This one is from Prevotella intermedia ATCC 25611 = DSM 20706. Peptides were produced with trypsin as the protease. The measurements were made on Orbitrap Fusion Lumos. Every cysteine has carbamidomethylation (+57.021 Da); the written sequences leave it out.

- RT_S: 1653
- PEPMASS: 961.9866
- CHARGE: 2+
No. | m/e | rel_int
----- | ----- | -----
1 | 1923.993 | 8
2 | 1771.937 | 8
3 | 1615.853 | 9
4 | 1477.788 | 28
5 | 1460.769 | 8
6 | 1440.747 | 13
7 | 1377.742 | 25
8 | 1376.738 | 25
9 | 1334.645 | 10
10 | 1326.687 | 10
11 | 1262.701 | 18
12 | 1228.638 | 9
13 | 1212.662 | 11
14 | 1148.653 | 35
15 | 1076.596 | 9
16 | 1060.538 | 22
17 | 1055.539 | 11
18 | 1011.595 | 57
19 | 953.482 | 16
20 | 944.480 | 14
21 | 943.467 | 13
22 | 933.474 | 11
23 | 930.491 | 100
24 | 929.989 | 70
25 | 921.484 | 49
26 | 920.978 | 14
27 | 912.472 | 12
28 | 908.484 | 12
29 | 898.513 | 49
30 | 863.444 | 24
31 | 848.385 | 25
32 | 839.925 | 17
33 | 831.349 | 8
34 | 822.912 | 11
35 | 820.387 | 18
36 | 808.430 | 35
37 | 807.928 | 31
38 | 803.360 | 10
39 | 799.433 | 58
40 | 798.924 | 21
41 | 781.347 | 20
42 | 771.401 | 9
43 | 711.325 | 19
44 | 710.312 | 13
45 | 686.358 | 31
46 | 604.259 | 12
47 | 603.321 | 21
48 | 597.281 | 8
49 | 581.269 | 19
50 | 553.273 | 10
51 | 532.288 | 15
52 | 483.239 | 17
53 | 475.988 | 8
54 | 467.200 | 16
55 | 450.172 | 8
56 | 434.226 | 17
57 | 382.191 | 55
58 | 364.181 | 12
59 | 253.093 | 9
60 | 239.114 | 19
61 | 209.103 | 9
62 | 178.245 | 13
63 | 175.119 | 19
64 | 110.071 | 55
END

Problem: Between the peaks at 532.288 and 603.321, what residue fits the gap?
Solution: Gap 71.033: alanine (A), residue mass 71.037.

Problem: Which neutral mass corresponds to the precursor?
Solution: Multiplying (m/z − 1.00728) by 2 gives a neutral mass of 1921.959 Da.

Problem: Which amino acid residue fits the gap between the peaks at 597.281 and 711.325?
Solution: The observed gap, 114.044, agrees with the residue mass of asparagine (N), 114.043.

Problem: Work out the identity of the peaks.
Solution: 110.071: imm. H | 175.119: y1 | 364.181: b3-18 | 382.191: b3 | 467.200: internal-HTNN | 483.239: b4 | 532.288: y6 | 597.281: b5 | 603.321: y7 | 686.358: y8-64 | 711.325: b6 | 771.401: y15^2 | 807.928: y16-64^2 | 808.430: y16-64^2 13C | 820.387: a7 | 822.912: b16-17^2 | 831.349: b7-17 | 839.925: y16^2 | 848.385: b7 | 863.444: y9 | 898.513: y10-64 | 929.989: parent-64^2 | 930.491: parent-64^2 13C | 943.467: b8-18 | 953.482: parent-17^2 | 1011.595: y11-64 | 1060.538: b9 | 1148.653: y12-64 | 1212.662: y12 | 1262.701: y13-64 | 1326.687: y13 | 1376.738: y14-64 | 1377.742: y14-64 13C | 1440.747: y14 | 1477.788: y15-64

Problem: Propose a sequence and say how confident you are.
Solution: MIHTNNHLVIM(+15.99)AGGVGSR
ID confidence: almost certain
Other possibilities: none close

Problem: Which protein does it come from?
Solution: mannose-1-phosphate guanylyltransferase (CUC04_02110, A0A0S3UHZ2), residues 1 to 18 (other genes whose proteins hold it: 10).

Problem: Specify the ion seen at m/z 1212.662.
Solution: It is y12 at m/z 1212.662: the last 12 residues (HLVIMAGGVGSR), charge 1+.